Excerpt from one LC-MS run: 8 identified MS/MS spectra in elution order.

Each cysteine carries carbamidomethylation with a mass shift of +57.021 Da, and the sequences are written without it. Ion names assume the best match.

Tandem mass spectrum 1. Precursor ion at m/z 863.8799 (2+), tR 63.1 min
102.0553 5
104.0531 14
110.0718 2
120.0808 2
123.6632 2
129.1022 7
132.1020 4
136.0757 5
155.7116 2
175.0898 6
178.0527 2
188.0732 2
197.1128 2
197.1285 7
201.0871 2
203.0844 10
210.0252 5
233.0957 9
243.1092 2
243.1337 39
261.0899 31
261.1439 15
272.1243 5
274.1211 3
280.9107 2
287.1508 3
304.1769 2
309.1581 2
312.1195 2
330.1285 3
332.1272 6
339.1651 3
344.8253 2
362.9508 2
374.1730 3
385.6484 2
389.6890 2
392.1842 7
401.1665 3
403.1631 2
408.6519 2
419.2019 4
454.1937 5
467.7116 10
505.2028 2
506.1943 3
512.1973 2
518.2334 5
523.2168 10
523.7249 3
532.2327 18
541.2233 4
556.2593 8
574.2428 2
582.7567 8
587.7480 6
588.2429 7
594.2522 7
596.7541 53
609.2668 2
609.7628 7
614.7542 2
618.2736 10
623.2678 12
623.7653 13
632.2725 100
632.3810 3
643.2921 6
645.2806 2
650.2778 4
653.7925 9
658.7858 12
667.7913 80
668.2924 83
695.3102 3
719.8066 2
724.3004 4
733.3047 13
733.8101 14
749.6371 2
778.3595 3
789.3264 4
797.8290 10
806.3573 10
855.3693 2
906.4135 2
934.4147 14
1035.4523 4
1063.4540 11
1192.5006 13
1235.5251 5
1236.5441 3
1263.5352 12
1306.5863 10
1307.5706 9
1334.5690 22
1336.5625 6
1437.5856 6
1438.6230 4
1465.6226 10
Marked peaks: 102.06: E immonium | 104.05: M immonium | 110.07: H immonium | 120.08: F immonium | 132.10: y1 | 136.08: Y immonium | 175.09: internal AM-28 | 201.09: internal EA | 203.08: internal AM | 233.10: internal ME-28 | 243.13: y2-18 | 261.09: internal ME | 261.14: y2 | 272.12: internal EAA | 274.12: internal AAM | 287.15: b2-17 | 304.18: b2 | 312.12: internal EEA-18 | 330.13: internal EEA | 332.13: internal AME | 374.17: y3-18 | 392.18: y3 | 401.17: internal EEAA | 403.16: internal EAAM | 419.20: b3 | 467.71: b7^2+ | 523.72: b8-17^2+ | 532.23: b8^2+ | 556.26: b4 | 587.75: b9-18^2+ | 588.24: b9-17^2+ | 596.75: b9^2+ | 623.27: b10-18^2+ | 623.77: b10-17^2+ | 632.27: b10^2+ | 643.29: b5 | 658.79: b11-18^2+ | 667.79: b11^2+ | 668.29: b11^2+ isotope | 724.30: b12-18^2+ | 733.30: b12^2+ | 733.81: b12^2+ isotope | 778.36: a6 | 789.33: b6-17 | 797.83: b13^2+ | 806.36: b6 | 934.41: b7 | 1063.45: b8 | 1192.50: b9 | 1263.54: b10 | 1306.59: a11 | 1334.57: b11 | 1465.62: b12
Ranking:
1. FRDHSYQEEAAMEL picked at isotope +1 (99%)

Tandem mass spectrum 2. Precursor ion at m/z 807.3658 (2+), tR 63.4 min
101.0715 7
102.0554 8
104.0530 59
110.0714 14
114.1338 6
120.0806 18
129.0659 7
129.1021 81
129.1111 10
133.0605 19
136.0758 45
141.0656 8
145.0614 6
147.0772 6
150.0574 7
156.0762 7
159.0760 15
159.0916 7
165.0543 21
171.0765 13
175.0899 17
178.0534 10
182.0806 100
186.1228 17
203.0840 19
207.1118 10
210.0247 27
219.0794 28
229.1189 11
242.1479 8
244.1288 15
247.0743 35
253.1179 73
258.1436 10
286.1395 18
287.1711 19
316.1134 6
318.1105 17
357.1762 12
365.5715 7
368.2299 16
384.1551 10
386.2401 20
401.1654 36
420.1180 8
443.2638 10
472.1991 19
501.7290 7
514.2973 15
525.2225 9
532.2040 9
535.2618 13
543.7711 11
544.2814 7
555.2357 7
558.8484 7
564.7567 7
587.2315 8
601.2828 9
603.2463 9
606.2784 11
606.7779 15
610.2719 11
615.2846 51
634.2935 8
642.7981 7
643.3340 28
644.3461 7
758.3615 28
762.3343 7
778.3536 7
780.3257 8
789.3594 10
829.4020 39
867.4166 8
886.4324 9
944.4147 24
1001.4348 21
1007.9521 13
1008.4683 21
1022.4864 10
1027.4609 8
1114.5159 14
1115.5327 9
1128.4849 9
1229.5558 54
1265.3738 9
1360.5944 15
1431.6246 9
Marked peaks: 101.07: internal GA-28 | 102.06: E immonium | 104.05: M immonium | 129.07: internal GA | 136.08: Y immonium | 141.07: b2-18 | 159.08: b2 | 175.09: internal MA-28 | 182.08: y1 | 186.12: internal GK | 203.08: internal MA | 219.08: internal DM-28 | 229.12: internal ID | 247.07: internal DM | 253.12: y2 | 286.14: internal DGI | 287.17: b3 | 316.11: internal AED | 318.11: internal DMA | 357.18: internal VGAE | 368.23: b4-18 | 384.16: y3 | 386.24: b4 | 401.17: internal DGID | 443.26: b5 | 514.30: b6 | 606.28: b13-18^2+ | 606.78: b13-17^2+ | 615.28: b13^2+ | 643.33: b7 | 758.36: b8 | 829.40: b9 | 944.41: b10 | 1001.43: b11 | 1114.52: b12 | 1229.56: b13 | 1360.59: b14 | 1431.62: b15
Ranking:
1. TGKVGAEDADGIDMAY picked at isotope +1 (99%)

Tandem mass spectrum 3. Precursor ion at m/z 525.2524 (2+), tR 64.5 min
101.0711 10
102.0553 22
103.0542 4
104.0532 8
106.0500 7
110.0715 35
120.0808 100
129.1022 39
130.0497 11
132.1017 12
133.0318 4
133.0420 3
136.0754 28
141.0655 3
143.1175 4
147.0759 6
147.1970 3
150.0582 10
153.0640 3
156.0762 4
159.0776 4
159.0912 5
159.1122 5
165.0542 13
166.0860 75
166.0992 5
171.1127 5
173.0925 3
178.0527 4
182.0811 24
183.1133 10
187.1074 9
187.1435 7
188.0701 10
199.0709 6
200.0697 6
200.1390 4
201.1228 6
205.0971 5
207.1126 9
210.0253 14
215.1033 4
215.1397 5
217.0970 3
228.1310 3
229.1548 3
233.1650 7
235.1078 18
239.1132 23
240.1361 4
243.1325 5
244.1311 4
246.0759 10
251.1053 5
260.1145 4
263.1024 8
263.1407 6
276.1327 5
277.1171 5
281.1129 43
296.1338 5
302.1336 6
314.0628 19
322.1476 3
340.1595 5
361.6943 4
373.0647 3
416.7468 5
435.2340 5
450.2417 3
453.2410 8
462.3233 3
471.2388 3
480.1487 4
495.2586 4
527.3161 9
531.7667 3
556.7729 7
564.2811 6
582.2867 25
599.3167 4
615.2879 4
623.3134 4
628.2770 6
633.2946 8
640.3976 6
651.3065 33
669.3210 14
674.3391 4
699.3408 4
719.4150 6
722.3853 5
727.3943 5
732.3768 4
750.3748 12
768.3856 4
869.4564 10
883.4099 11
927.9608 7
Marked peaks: 102.06: E immonium | 110.07: H immonium | 120.08: F immonium | 159.11: internal SV-28 | 166.09: y1 | 187.11: internal SV | 187.14: internal TI-28 | 215.10: internal VD | 215.14: internal TI | 239.11: b2 | 243.13: internal IE | 263.10: y2-18 | 281.11: y2 | 302.13: internal SVD | 322.15: b3-18 | 340.16: b3 | 435.23: b4-18 | 453.24: b4 | 564.28: b5-18 | 582.29: b5 | 651.31: b6-18 | 669.32: b6 | 750.37: b7-18 | 768.39: b7 | 883.41: b8
Ranking:
1. HTTIESVDF picked at isotope +1 (99%)

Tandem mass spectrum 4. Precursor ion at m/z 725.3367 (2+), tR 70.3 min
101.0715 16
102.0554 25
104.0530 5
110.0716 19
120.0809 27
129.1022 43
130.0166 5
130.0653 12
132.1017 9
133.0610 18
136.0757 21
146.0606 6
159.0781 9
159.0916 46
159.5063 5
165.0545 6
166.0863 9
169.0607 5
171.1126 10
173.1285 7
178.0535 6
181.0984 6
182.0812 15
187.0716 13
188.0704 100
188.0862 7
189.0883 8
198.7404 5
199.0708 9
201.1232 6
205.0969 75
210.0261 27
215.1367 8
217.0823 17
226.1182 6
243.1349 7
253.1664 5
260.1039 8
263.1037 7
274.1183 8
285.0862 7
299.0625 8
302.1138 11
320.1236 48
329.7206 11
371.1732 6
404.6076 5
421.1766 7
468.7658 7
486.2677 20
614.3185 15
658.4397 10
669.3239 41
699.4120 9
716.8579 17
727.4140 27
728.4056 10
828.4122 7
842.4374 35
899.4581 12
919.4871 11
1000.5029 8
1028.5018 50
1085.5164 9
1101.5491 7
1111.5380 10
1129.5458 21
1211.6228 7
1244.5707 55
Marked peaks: 101.07: Q immonium | 102.06: E immonium | 159.09: W immonium | 205.10: y1 | 253.17: b2-17 | 302.11: y2-18 | 320.12: y2 | 421.18: y3 | 486.27: b4 | 699.41: a6 | 727.41: b6 | 842.44: b7 | 899.46: b8 | 1000.50: a9 | 1028.50: b9 | 1101.55: a10 | 1111.54: b10-18 | 1129.55: b10 | 1244.57: b11
Ranking:
1. LRTDQLDGETDW picked at isotope +1 (95%)

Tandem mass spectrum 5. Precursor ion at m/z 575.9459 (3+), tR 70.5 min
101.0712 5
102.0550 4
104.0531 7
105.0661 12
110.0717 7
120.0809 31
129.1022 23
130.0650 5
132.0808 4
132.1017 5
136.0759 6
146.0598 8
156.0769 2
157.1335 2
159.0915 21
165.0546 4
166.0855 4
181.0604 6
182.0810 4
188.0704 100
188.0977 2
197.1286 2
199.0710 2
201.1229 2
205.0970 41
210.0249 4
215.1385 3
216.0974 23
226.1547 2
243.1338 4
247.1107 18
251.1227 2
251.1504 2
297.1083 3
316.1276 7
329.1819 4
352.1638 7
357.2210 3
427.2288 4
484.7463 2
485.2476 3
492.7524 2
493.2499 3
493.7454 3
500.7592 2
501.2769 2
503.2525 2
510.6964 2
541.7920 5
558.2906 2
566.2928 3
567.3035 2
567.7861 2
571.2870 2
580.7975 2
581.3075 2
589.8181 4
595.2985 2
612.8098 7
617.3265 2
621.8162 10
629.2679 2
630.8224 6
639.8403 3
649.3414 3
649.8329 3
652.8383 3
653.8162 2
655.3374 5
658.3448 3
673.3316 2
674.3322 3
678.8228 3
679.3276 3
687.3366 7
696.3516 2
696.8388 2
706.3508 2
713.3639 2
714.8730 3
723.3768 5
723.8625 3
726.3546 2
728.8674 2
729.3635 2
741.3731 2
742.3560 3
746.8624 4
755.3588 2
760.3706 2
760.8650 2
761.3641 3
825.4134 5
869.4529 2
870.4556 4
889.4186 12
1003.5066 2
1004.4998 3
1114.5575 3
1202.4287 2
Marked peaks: 101.07: Q immonium | 102.06: E immonium | 104.05: M immonium | 120.08: F immonium | 159.09: W immonium | 199.07: b2-17 | 205.10: y1 | 216.10: b2 | 329.18: b3 | 352.16: y2 | 493.75: b8^2+ | 612.81: b10-18^2+ | 621.82: b10^2+ | 678.82: b11-17^2+ | 679.33: b11-17^2+ isotope | 687.34: b11^2+ | 742.36: b6-18 | 746.86: y11-17^2+ | 755.36: y11^2+ | 760.37: b6 | 760.87: b12^2+ | 761.36: b12^2+ isotope | 889.42: b7 | 1114.56: b9
Ranking:
1. SQLQRM(+15.99)EPKQMFW picked at isotope +1 (99%)

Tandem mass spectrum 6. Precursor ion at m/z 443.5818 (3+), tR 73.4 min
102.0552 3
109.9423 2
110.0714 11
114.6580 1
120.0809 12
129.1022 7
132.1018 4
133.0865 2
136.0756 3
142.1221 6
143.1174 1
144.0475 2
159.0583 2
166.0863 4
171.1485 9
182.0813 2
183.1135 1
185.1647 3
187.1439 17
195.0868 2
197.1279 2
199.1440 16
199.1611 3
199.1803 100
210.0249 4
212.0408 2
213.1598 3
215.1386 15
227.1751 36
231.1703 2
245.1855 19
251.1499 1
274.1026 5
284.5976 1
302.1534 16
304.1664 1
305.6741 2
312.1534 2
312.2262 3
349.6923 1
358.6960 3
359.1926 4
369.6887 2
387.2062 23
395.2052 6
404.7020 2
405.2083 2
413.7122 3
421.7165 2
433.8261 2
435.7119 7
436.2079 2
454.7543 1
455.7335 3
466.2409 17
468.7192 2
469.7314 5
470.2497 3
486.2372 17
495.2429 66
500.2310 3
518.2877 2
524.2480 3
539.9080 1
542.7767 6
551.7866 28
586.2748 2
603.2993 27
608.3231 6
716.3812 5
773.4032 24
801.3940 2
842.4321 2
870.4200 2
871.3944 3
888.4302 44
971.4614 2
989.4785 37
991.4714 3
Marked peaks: 110.07: H immonium | 136.08: Y immonium | 182.08: y1 | 187.14: internal IT-28 | 197.13: internal IT-18 | 199.18: a2 | 215.14: internal IT | 227.18: b2 | 251.15: internal LH | 274.10: internal TN(+0.98)G | 302.15: y5^2+ | 358.70: y6^2+ | 387.21: y7^2+ | 395.21: y3 | 436.21: y8-17^2+ | 466.24: y4 | 486.24: y9-18^2+ | 495.24: y9^2+ | 542.78: y10-18^2+ | 551.79: y10^2+ | 586.27: y5-17 | 603.30: y5 | 608.32: y11^2+ | 716.38: y6 | 773.40: y7 | 888.43: y8 | 971.46: y9-18 | 989.48: y9
Ranking:
1. ILITN(+0.98)GLHARGY (99%)

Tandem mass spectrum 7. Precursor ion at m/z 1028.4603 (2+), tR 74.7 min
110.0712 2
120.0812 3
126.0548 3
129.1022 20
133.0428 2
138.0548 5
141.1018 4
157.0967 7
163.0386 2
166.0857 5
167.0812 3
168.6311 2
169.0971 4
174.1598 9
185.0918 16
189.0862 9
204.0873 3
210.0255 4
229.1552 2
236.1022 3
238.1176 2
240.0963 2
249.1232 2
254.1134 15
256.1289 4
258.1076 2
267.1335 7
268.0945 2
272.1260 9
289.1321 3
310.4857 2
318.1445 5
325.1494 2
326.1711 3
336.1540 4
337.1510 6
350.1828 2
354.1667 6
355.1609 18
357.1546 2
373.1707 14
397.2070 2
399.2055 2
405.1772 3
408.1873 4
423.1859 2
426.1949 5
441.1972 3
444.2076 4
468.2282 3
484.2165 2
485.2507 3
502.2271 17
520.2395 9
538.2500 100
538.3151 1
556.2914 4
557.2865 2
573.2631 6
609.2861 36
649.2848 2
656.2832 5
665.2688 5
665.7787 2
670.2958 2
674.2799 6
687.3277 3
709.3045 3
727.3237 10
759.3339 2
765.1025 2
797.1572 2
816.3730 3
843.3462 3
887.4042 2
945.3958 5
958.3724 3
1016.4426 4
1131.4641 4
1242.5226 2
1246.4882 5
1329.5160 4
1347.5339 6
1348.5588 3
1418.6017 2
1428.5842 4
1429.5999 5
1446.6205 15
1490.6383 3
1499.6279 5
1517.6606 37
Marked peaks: 120.08: F immonium | 133.04: C(cam) immonium | 141.10: internal AP-28 | 157.10: internal PS-28 | 166.09: y1 | 167.08: internal PS-18 | 169.10: internal AP | 185.09: internal PS | 189.09: internal ST | 238.12: internal APS-18 | 249.12: y2-18 | 254.11: internal PSS-18 | 256.13: internal APS | 267.13: y2 | 272.13: internal PSS | 289.13: b2 | 336.15: y3-18 | 354.17: y3 | 373.17: internal PSST | 399.21: internal PVAM | 423.19: y4-18 | 441.20: y4 | 468.23: b4-17 | 485.25: b4 | 520.24: y5-18 | 538.25: y5 | 556.29: b5 | 609.29: y6 | 665.27: b12-18^2+ | 670.30: b6-17 | 674.28: b12^2+ | 687.33: b6 | 759.33: b14^2+ | 816.37: b7 | 1016.44: b9 | 1131.46: b10 | 1429.60: b13-17 | 1446.62: b13 | 1499.63: y14 | 1517.66: b14
Ranking:
1. KCPVAMEEADDTVAPSSTF picked at isotope +1 (98%)

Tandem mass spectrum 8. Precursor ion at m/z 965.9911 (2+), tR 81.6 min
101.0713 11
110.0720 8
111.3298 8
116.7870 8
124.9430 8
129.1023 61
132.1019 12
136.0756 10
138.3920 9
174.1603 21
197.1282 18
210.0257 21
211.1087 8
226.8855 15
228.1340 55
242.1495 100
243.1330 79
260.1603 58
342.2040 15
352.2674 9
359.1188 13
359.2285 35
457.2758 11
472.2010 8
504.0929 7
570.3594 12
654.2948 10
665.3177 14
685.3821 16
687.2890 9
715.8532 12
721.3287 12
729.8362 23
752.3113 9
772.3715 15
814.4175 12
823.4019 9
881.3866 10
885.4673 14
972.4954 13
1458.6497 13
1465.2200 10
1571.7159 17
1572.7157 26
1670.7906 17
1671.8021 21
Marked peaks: 101.07: Q immonium | 132.10: y1 | 242.15: y2-18 | 243.13: y2-17 | 260.16: y2 | 342.20: y3-17 | 359.12: internal NDE | 359.23: y3 | 457.28: b4 | 472.20: internal NDEI | 570.36: b5 | 665.32: b13^2+ | 685.38: b6 | 721.33: b14-17^2+ | 729.84: b14^2+ | 814.42: b7 | 885.47: b8 | 972.50: b9 | 1458.65: b14
Ranking:
1. LSKQLDEASGANDEIVQL picked at isotope +1 (99%)

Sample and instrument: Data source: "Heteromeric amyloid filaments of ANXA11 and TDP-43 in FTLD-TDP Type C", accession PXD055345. Sample source (organism): Homo sapiens. Recorded for this sample: material: prefrontal cortex, sarkosyl-insoluble filament extract; clinical group: FTLD-TDP type C; extract: sarkosyl-insoluble, chymotrypsin digest; fraction: 1. Protease used: chymotrypsin. The instrument in this experiment was Q Exactive Plus; ions were fragmented by HCD.